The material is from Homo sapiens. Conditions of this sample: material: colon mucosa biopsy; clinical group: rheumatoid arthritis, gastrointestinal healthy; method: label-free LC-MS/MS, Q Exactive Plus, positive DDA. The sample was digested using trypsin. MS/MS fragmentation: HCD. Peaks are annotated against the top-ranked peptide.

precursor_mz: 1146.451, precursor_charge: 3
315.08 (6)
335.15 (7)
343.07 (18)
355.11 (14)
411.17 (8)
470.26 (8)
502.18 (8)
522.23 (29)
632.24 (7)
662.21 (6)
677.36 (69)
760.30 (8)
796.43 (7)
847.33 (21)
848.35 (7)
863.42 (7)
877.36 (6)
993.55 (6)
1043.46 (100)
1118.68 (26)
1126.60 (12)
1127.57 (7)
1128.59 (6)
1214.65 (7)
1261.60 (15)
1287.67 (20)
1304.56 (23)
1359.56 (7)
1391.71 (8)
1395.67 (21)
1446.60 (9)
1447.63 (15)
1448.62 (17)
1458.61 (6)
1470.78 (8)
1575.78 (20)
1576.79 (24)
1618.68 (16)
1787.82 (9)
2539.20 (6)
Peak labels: 335.15 [y2], 632.24 [y4], 760.30 [y5], 847.33 [y6], 1043.46 [y8], 522.23 [y8^2], 1359.56 [y11], 1446.60 [y12], 1618.68 [y14], 1304.56 [y23^2]
Top candidate: [Carbamyl]-M[Oxidation]DGC[Carbamidomethyl]FC[Carbamidomethyl]PEGTVYDDIGDSGC[Carbamidomethyl]VPVSQC[Carbamidomethyl]HC[Carbamidomethyl]R (confidence 0.90)
PTMs: carbamylation on the N-terminus, oxidation on M1, carbamidomethylation on C4, carbamidomethylation on C6, carbamidomethylation on C20, carbamidomethylation on C26 and carbamidomethylation on C28
Elemental formula: C136H205N41O52S6
Intensity explained: 36%
Bond coverage: 9 of 28
Organism: Homo sapiens
Residues whose order the peaks leave open: M1-C6, P7-I15, G16-D17, G19-V21, P22-V23, C26-H27, C28-R29